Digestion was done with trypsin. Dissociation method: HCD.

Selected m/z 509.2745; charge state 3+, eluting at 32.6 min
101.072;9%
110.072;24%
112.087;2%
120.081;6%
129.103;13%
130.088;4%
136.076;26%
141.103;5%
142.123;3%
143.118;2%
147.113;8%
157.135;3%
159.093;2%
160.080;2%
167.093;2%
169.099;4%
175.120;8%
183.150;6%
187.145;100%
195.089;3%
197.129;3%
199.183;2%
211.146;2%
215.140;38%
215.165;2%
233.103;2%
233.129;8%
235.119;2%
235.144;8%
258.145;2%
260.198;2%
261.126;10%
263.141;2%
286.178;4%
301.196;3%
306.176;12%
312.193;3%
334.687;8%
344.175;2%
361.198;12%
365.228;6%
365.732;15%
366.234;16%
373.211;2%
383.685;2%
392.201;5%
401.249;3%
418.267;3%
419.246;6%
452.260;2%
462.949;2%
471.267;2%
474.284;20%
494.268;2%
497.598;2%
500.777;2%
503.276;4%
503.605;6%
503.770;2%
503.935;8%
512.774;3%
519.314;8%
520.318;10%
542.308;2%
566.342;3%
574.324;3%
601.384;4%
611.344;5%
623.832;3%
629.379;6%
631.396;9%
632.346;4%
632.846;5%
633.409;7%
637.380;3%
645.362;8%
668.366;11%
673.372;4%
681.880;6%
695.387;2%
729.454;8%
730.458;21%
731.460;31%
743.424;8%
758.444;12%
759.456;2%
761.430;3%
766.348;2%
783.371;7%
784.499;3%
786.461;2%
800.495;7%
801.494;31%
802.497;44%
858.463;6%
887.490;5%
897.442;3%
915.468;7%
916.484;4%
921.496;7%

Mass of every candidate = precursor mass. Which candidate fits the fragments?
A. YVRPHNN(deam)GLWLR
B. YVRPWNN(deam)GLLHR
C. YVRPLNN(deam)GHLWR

Answer C: YVRPLNN(deam)GHLWR. b and y ions matched in the spectrum: 6 for A, 5 for B and 16 for C.

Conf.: very high
Fragment matches: Imm-H = 110.072, Imm-R-NH3 = 112.087, Imm-Y = 136.076, Imm-W = 159.093, y1 = 175.120, a2 = 235.144, b2 = 263.141, y4^2 = 306.176, y5^2 = 334.687, y2-NH3 = 344.175, y2 = 361.198, y6-NH3^2 = 383.685, y6^2 = 392.201, b3 = 419.246, y3 = 474.284, parent-H2O^3 = 503.276, parent-NH3^3 = 503.605, parent-NH3^3+i = 503.935, a5 = 601.384, y4 = 611.344, y10-NH3^2 = 623.832, b5 = 629.379, y10^2 = 632.346, y10^2+i = 632.846, y5 = 668.366, y11-NH3^2 = 673.372, y11^2 = 681.880, b6 = 743.424, y7 = 897.442, b8 = 915.468